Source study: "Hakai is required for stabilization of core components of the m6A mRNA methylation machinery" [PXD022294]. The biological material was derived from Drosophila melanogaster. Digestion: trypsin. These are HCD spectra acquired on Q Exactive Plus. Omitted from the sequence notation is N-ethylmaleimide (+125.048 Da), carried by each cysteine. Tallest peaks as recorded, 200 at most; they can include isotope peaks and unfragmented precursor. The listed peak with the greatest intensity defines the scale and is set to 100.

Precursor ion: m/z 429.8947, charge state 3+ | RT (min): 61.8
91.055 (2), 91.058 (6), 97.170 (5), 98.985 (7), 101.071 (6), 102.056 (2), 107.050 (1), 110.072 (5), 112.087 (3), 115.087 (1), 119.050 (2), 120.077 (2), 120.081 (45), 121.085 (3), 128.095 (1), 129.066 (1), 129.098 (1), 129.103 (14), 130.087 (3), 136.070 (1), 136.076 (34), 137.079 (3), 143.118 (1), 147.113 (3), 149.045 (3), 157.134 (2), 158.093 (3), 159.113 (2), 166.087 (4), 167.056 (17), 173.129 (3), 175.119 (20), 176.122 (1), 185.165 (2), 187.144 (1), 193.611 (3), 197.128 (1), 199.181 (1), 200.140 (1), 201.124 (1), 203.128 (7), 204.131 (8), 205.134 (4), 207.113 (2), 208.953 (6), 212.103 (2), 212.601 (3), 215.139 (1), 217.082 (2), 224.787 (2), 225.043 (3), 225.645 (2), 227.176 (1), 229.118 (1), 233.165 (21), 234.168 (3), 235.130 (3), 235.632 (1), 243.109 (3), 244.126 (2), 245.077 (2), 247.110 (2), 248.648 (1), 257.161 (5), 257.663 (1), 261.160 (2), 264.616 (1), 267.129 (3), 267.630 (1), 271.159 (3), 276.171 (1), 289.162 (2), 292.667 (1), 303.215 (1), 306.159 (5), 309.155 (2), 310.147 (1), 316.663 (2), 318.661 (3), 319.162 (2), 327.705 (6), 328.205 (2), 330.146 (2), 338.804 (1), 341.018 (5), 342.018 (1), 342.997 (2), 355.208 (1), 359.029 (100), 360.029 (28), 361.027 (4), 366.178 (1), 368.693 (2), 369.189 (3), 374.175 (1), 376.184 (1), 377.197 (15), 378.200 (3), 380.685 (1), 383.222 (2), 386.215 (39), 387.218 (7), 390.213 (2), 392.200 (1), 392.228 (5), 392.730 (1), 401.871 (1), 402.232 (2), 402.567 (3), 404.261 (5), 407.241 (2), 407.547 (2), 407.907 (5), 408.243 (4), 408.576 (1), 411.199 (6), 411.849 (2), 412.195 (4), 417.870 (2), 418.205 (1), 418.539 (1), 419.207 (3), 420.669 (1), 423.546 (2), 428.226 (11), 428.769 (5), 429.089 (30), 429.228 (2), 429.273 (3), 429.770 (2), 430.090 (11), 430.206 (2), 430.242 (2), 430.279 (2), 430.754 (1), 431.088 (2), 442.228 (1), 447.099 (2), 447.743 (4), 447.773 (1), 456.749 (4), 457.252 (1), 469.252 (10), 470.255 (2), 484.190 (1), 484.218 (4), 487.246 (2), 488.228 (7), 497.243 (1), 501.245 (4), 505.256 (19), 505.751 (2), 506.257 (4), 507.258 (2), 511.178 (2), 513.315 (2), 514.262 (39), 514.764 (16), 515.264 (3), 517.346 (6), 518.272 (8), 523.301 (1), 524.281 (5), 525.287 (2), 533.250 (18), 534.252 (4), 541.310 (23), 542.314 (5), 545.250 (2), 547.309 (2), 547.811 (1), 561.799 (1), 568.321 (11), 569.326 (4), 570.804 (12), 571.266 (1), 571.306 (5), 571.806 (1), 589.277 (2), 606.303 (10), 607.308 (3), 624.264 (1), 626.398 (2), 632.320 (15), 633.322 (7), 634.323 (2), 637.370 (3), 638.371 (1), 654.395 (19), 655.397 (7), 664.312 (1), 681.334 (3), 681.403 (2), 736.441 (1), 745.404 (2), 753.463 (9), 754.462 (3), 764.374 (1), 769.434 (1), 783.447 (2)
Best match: FIDEEHLTKR
Match confidence: almost certain, 99%
Not ruled out: -
Bond coverage: 9 of 9
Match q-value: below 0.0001
Organism: Drosophila melanogaster
Order taken from the database: none
Fragment annotation:
102.056,imm. E
110.072,imm. H
112.087,imm. R-NH3
120.081,imm. F
121.085,imm. F 13C
158.093,y1-NH3
175.119,y1
176.122,y1 13C
233.165,a2
234.168,a2 13C
261.160,b2
303.215,y2
327.705,y5^2
328.205,y5^2 13C
376.184,b3
383.222,y6-H2O^2
392.228,y6^2
392.730,y6^2 13C
404.261,y3
447.743,y7-H2O^2
456.749,y7^2
457.252,y7^2 13C
505.256,y8-H2O^2
505.751,y8-NH3^2
511.178,internal DEEH
514.262,y8^2
514.764,y8^2 13C
515.264,y8^2 13C2
517.346,y4
561.799,y9-H2O^2
570.804,y9^2
571.306,y9^2 13C
571.806,y9^2 13C2
783.447,y6
Another precursor seems to contribute: KGQNLLVM(+15.99)PNR, 3+, precursor 429.24. Ions: y2 289.162, y3 386.215, b4 428.226, y4 533.250, b5 541.310, y5 632.320, b6 654.395, y6 745.404, b7 753.463